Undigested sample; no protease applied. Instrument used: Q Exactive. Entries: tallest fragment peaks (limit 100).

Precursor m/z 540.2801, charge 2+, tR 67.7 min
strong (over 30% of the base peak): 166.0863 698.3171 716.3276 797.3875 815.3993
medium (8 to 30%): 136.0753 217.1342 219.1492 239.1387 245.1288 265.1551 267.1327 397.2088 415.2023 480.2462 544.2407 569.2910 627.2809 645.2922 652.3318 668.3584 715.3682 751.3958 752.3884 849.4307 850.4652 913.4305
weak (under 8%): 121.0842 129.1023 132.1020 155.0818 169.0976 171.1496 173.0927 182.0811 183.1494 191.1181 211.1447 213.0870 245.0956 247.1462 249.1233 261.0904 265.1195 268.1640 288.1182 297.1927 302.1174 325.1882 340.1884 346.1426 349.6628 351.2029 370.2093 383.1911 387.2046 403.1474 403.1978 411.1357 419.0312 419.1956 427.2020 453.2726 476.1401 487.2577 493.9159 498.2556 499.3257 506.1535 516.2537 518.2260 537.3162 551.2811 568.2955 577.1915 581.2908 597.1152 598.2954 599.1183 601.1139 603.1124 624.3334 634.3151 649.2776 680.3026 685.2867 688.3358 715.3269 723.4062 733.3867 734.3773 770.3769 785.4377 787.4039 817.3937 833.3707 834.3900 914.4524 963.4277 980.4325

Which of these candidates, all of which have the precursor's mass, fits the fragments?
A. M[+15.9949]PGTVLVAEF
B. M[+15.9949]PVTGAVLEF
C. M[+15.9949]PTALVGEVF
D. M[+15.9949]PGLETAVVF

D
Series b and y, matched ions: 5 for A, 4 for B, 6 for C and 9 for D.

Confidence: high
Peak identities:
* 166.0863 = y1
* 716.3276 = b7
* 815.3993 = b8
* 698.3171 = b7-18
* 797.3875 = b8-18
* 265.1551 = y2
* 397.2088 = PGLE internal
* 751.3958 = b8-64
* 652.3318 = b7-64
* 544.2407 = b5
* 480.2462 = b5-64
* 645.2922 = b6
* 627.2809 = b6-18
* 569.2910 = PGLETA internal
* 415.2023 = b4
* 850.4652 = b9-64
* 688.3358 = a7
* 787.4039 = a8
* 498.2556 = PGLET internal
* 387.2046 = a4
* 245.0956 = b2
* 351.2029 = b4-64
* 155.0818 = PG internal
* 173.0927 = TA internal
* 581.2908 = b6-64
* 268.1640 = PGL internal
* 247.1462 = y2-18
* 302.1174 = b3